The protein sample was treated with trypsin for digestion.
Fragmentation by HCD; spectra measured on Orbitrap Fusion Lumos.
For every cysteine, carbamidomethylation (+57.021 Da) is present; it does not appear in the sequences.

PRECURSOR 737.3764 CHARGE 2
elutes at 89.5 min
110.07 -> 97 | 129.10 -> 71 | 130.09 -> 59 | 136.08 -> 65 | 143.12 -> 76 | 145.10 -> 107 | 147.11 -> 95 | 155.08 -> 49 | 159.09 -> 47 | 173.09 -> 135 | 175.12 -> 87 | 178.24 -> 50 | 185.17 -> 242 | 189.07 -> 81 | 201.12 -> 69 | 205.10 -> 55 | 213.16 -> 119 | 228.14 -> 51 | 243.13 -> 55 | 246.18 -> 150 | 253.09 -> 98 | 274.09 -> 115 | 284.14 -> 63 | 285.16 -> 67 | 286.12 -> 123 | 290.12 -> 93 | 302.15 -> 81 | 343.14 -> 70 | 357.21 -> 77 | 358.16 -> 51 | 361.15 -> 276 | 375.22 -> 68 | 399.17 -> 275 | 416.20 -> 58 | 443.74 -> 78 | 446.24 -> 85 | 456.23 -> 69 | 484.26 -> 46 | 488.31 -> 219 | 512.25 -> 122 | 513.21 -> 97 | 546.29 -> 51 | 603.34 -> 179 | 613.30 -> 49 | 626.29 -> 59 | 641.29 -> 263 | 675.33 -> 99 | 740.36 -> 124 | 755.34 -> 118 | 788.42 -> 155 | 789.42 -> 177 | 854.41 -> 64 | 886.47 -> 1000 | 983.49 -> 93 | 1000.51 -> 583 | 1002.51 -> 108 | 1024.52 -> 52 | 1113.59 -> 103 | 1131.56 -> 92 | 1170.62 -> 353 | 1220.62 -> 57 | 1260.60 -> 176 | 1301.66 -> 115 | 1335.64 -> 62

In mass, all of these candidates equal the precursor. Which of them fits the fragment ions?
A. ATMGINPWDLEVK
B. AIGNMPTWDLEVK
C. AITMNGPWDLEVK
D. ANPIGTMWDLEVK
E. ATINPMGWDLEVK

A: ATMGINPWDLEVK. Matched ions (b and y): 14 for A, 6 for B, 8 for C, 6 for D and 8 for E.

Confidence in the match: confident
Ion assignments:
y(1) 147.11
y(2) 246.18
y(3) 375.22
y(4) 488.31
y(5) 603.34
y(6) 789.42
y(7) 886.47
y(7)++ 443.74
y(8) 1000.51
y(9) 1113.59
y(10) 1170.62
y(11) 1301.66
b(2) 173.09
b(4) 361.15
y(1)-H2O 129.10
y(1)-NH3 130.09
y(3)-H2O 357.21
y(8)-NH3 983.49
b(2)-H2O 155.08
b(3)-H2O 286.12
b(4)-H2O 343.14
b(5)-H2O 456.23
a(2) 145.10
int MG 189.07
int IN 228.14
int LE 243.13
int PW 284.14
int GIN 285.16
int TMG 290.12
int MGI 302.15
int DLE 358.16
int PWD 399.17
int MGIN 416.20
int PWDL 512.25
int PWDLE 641.29
int PWDLEV 740.36
immonium W 159.09
Apparently also in the isolation window: LVEEDVLEEIER/2 at m/z 736.88, with y(1) 175.12, b(2) 213.16, y(4) 546.29, y(5) 675.33, y(6) 788.42, y(8) 1002.51, y(9) 1131.56, y(10) 1260.60